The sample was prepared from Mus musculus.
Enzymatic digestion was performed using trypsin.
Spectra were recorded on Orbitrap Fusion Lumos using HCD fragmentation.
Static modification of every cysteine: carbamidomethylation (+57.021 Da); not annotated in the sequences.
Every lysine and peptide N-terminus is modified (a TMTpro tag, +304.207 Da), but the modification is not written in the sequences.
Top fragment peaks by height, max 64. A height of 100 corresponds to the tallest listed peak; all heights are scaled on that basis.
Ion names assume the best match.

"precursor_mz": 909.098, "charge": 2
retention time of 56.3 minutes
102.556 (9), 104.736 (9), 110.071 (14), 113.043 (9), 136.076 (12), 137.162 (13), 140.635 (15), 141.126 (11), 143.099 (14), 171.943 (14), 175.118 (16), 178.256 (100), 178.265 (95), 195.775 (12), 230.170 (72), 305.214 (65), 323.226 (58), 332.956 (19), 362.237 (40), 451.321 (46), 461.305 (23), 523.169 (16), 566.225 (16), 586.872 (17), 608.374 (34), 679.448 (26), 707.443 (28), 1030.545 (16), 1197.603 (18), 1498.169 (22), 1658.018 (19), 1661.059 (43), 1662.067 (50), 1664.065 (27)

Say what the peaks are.
| m/z | ion |
|---|---|
| 305.214 | intact tag |
| 362.237 | b1+ |
| 451.321 | y1+ |
| 461.305 | b2+ |
| 608.374 | b3+ |
| 679.448 | a4+ |
| 707.443 | b4+ |

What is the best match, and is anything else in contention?
GVFVLNKK [fairly confident, 95%]

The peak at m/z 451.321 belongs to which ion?
m/z 451.321 is labelled y1+, which refers to the last residue (K), charge 1+.